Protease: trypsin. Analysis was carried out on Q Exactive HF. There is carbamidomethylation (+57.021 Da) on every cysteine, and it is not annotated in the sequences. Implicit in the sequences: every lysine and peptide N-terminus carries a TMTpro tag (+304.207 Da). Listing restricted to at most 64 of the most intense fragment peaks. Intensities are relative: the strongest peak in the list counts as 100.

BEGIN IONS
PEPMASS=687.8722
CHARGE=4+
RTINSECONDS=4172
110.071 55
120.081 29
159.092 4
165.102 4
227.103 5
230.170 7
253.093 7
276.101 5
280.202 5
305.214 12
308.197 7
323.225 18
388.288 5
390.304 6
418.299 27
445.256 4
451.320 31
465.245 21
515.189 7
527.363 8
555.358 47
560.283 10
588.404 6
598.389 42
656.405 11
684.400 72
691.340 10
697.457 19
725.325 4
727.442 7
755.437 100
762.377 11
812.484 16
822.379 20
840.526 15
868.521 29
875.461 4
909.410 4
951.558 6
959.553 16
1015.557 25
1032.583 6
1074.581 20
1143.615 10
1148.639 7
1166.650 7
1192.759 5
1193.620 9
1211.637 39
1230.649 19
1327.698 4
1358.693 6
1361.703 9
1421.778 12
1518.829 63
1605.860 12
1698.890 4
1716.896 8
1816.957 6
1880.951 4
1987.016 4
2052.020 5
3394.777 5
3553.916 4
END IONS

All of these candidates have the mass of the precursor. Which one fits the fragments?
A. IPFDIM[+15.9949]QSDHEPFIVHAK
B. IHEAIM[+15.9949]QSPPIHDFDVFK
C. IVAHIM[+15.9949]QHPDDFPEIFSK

B, namely IHEAIM[+15.9949]QSPPIHDFDVFK.

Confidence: 99%
Assignments: {"immonium H": 110.071, "immonium F": 120.081, "int. HD": 253.093, "int. M[+15.9949]Q": 276.101, "whole tag": 305.214, "int. PPI": 308.197, "a1": 390.304, "b1": 418.299, "int. PPIH": 445.256, "y1": 451.320, "int. HDFD": 515.189, "a2": 527.363, "b2": 555.358, "int. PPIHD": 560.283, "y2": 598.389, "a3": 656.405, "b3": 684.400, "y3": 697.457, "int. PIHDFD": 725.325, "a4": 727.442, "b4": 755.437, "y4": 812.484, "a5": 840.526, "b5": 868.521, "b6-CH4SO": 951.558, "y5": 959.553, "b6": 1015.557, "y6": 1074.581, "b7": 1143.615, "b8-CH4SO": 1166.650, "y7-H2O": 1193.620, "y7": 1211.637, "b8": 1230.649, "b9": 1327.698, "y9": 1421.778, "y10": 1518.829, "y11": 1605.860, "y12-NH3": 1716.896, "y13-CH4SO": 1816.957, "y13": 1880.951, "b15": 2052.020}